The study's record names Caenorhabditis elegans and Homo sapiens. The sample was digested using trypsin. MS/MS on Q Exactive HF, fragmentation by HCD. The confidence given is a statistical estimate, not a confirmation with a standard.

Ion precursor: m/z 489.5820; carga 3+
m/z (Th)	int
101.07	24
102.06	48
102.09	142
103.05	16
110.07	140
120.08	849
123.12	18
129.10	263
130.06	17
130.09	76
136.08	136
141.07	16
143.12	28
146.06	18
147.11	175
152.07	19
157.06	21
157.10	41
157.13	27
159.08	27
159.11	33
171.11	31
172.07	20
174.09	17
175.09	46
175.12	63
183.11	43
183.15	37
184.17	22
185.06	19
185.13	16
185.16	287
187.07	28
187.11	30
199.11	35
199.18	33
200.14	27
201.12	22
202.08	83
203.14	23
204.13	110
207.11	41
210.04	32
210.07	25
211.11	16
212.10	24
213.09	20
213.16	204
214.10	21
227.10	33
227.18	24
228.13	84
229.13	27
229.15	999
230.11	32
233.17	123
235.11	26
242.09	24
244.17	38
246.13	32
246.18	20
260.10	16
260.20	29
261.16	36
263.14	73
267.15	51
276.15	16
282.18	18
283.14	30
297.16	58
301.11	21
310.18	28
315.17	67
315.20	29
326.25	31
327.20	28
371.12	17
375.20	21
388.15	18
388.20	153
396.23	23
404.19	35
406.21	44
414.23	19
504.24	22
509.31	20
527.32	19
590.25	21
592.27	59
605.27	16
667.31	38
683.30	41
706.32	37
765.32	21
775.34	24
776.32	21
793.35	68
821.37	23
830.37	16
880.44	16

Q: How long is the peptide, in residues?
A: Length: 13 residues.

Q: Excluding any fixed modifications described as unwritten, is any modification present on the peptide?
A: Yes, modified as follows: oxidation on W11.

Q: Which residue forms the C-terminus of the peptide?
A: Lysine, i.e. K.

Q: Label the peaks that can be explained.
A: {"immonium E": 102.06, "immonium F": 120.08, "y1-H2O+": 129.10, "y1-NH3+": 130.09, "y1+": 147.11, "a2+": 185.16, "y2-NH3+": 187.11, "y2+": 204.13, "b2+": 213.16, "int(LNS-H2O)": 297.16, "int(NGE)": 301.11, "int(LNS)": 315.17, "b3+": 326.25, "int(VLN)": 327.20, "y3-H2O+": 388.20, "y3+": 406.21, "b5-H2O+": 509.31, "b5+": 527.32, "y5+": 592.27, "y6+": 706.32, "y7-H2O+": 775.34, "y7-NH3+": 776.32, "y7+": 793.35}

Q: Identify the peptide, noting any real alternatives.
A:
  IVLNSFSNGEW[+15.9949]GK, 90%